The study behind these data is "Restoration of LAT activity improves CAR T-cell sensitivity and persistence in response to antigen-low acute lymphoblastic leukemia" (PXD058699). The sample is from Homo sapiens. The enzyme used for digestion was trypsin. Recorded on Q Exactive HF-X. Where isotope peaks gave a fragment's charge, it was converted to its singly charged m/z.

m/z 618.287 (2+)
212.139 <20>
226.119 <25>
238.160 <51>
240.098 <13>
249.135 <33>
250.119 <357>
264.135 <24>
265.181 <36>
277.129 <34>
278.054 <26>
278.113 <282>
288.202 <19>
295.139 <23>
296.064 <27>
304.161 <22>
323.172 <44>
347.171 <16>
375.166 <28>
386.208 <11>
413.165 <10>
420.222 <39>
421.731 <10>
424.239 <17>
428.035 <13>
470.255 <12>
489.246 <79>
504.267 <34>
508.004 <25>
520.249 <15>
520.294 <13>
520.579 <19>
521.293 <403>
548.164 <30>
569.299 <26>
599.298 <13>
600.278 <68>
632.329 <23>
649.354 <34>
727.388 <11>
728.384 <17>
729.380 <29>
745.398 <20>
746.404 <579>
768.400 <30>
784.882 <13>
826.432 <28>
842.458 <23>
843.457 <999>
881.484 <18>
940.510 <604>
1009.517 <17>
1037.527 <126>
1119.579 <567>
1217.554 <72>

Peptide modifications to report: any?
Yes, the peptide is modified: phosphorylation on S2 and a heavy SILAC label on R10.

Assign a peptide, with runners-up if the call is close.
QS[+79.9663]PPPQPWGR[+6.0201]
Reliability: 99%
Alternative assignments: n/a

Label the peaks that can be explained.
238.160 [y2] | 424.239 [y3] | 521.293 [y4] | 649.354 [y5] | 746.404 [y6] | 843.457 [y7] | 940.510 [y8] | 296.064 [b2] | 504.267 [y4-NH3] | 632.329 [y5-NH3] | 729.380 [y6-NH3] | 826.432 [y7-NH3] | 278.054 [b2-H2O] | 295.139 [b3-H3PO4] | 489.246 [b5-H3PO4] | 569.299 [parent-H3PO4 2+] | 226.119 [internal PQ] | 323.172 [internal PPQ] | 420.222 [internal PPPQ]